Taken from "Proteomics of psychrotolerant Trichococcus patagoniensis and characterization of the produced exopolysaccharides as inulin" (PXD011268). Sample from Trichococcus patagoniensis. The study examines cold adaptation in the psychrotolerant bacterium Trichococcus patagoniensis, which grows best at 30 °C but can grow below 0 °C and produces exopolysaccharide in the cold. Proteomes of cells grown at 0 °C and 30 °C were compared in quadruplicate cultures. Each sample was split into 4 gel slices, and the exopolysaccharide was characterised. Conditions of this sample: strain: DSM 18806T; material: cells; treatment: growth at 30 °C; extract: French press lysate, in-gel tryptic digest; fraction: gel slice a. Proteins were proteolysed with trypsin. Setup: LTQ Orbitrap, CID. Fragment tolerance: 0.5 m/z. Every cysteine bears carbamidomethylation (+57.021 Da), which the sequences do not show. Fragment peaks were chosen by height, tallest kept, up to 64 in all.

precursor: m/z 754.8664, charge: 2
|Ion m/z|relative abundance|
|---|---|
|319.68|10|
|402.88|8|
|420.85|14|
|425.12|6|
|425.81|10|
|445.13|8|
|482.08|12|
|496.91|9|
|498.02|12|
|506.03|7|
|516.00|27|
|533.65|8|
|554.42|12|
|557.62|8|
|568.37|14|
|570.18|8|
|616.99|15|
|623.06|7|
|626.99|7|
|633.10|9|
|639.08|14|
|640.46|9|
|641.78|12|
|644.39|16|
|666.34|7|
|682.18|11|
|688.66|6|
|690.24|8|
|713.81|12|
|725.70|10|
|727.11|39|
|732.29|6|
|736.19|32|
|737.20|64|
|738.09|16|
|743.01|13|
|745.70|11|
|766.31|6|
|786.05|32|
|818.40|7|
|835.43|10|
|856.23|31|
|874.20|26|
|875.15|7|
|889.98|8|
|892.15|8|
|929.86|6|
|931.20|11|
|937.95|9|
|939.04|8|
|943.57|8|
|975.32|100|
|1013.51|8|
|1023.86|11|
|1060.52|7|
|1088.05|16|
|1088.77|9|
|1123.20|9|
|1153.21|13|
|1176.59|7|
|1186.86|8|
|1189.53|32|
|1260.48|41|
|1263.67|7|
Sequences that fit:
#1 TM[Oxidation]ATITFQNYFR (0.99)
Formula: C68H101N17O20S
Monoisotopic mass: 1507.7130 Da
Backbone bonds with an ion: 6 of 11
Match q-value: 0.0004
Source protein: Protein translocase subunit SecA (secA, A0A2T5IMH3)
Protein positions: 351-362
Species: Trichococcus patagoniensis
Neutral mass: 1507.718 Da
Order taken from the database: T1-M2, Q8-R12
Annotated peaks: b4-H2O (402.88), b4 (420.85), a5 (506.03), b5-H2O (516.00), b6-H2O (616.99), y5 (727.11), prec-H2O²⁺ (745.70), y6 (874.20), y6+i (875.15), b8-H2O (892.15), y7 (975.32), y9 (1189.53), y10 (1260.48)